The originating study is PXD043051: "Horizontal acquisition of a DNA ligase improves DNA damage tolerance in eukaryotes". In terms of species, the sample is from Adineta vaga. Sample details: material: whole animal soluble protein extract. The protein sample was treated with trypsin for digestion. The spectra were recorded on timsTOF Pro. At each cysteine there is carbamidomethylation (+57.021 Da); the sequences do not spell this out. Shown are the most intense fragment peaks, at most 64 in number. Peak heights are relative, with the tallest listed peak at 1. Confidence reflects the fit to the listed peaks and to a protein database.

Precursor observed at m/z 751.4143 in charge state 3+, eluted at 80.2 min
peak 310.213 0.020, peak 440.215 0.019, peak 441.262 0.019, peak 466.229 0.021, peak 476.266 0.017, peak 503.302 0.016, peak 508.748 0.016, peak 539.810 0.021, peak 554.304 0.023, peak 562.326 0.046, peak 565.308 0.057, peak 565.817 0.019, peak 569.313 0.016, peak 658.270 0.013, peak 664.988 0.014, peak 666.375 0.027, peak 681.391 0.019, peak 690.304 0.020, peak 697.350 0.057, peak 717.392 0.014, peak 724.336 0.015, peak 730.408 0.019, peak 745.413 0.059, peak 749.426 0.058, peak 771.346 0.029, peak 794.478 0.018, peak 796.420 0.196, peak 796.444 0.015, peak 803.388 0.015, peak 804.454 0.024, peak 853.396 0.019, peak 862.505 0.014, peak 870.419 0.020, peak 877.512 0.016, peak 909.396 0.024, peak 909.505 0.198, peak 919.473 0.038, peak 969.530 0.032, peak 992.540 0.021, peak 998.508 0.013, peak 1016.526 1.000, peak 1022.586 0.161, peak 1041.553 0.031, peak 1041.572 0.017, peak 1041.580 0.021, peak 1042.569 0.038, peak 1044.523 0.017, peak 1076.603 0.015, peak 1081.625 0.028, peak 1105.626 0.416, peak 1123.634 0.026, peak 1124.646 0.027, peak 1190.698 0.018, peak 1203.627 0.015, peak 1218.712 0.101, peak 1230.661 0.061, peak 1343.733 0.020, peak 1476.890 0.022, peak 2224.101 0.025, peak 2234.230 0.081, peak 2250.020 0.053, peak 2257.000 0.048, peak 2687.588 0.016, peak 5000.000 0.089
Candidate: DLKPENVLLTLPDTNETLVK, 0.90
Mods: none
Monoisotopic mass: 2251.2311 Da
Error: -4.5 ppm
Share of listed intensity explained: 69%
Bonds covered: 8 of 19
Assigned peaks:
m/z 1016.53: y(9)+
m/z 1105.63: b(10)-H2O+
m/z 909.51: b(8)+
m/z 796.42: b(7)+
m/z 1022.59: b(9)+
m/z 1218.71: b(11)-H2O+
m/z 1230.66: y(11)+
m/z 745.41: parent-H2O+++
m/z 565.31: y(10)++
m/z 697.35: b(6)+
m/z 562.33: b(10)++
m/z 919.47: y(8)+
m/z 1124.65: b(10)+ 13C
m/z 1123.63: b(10)+
m/z 804.45: y(7)+
m/z 1343.73: y(12)+
m/z 440.22: PENV internal
m/z 658.27: PDTNET internal
m/z 998.51: y(9)-H2O+